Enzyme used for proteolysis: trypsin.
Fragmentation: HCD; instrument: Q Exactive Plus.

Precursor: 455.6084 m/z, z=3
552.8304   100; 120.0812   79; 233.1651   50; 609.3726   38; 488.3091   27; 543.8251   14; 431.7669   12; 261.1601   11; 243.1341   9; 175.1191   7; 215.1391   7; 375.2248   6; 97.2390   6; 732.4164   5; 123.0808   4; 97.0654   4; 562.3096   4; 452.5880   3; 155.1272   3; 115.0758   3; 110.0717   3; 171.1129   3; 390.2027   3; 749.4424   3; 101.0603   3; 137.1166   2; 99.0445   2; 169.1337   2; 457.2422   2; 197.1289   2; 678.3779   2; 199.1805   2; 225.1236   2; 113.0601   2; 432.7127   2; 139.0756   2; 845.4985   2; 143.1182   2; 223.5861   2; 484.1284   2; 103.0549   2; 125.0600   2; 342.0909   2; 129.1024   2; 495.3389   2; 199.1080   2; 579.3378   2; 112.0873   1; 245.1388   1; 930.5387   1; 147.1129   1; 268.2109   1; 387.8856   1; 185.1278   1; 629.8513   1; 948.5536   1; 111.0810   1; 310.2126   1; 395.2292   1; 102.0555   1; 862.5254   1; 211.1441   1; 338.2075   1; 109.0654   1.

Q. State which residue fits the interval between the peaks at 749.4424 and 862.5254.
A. The step is 113.0830; leucine or isoleucine (L/I) has residue mass 113.0841 and matches it.

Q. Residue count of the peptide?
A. The peptide is 11 residues long.

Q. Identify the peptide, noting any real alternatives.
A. FLELLGITFRR
Estimated probability: 0.99

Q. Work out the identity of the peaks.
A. 102.0555: E immonium, 112.0873: R-17 immonium, 120.0812: F immonium, 143.1182: LG-28 internal, 171.1129: LG internal, 175.1191: y1, 197.1289: IT-18 internal, 215.1391: IT internal, 225.1236: LE-18 internal, 233.1651: a2, 243.1341: LE internal, 261.1601: b2, 375.2248: y6^2+, 390.2027: b3, 431.7669: y7^2+, 488.3091: y8^2+, 543.8251: y9-18^2+, 552.8304: y9^2+, 562.3096: y4-17, 579.3378: y4, 609.3726: y10^2+, 732.4164: y6-17, 749.4424: y6, 845.4985: y7-17, 862.5254: y7

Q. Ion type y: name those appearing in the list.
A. y1, y4, y6, y7, y8, y9 and y10.

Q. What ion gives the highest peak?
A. Assignment for m/z 552.8304: y9^2+, i.e. the last 9 residues (ELLGITFRR), charge 2+.